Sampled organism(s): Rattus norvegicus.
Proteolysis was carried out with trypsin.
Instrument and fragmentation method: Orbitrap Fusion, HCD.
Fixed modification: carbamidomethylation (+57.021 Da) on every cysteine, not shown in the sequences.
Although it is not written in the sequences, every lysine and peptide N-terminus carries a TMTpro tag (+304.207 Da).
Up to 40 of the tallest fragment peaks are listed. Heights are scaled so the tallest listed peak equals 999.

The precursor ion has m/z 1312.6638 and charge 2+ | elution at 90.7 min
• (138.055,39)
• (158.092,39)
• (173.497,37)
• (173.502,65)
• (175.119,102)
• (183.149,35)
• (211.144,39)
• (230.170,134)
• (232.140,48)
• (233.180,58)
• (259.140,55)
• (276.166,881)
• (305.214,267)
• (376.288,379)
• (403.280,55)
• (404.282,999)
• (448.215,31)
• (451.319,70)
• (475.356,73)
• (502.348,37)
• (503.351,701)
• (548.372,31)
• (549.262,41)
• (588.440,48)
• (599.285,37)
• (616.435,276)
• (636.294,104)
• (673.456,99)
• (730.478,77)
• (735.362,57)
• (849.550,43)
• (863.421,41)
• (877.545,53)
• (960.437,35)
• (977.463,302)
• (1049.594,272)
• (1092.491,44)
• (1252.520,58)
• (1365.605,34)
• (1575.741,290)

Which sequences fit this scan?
{"VVIGGFGDPLICDNQVSTGDTR": "secure, 99%"}

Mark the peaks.
404.282: b1, 276.166: y2, 503.351: b2, 376.288: a1, 977.463: y9, 1575.741: y14, 616.435: b3, 1049.594: b8, 305.214: whole tag, 636.294: y6, 175.119: y1, 673.456: b4, 730.478: b5, 475.356: a2, 1252.520: y11, 735.362: y7, 259.140: y2-NH3, 877.545: b6, 588.440: a3, 1092.491: y10, 849.550: a6, 549.262: y5, 863.421: y8, 211.144: internal PL, 158.092: y1-NH3, 599.285: internal PLICD, 960.437: y9-NH3, 183.149: internal PL-CO, 1365.605: y12, 448.215: y4

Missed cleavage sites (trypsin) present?
No site was missed.

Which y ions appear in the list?
y1, y2, y4, y5, y6, y7, y8, y9, y10, y11, y12 and y14.

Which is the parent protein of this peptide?
Agrin (Q9JK93), residues 70 to 91; it is shared, with other genes numbering 1.

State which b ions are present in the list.
b1, b2, b3, b4, b5, b6 and b8.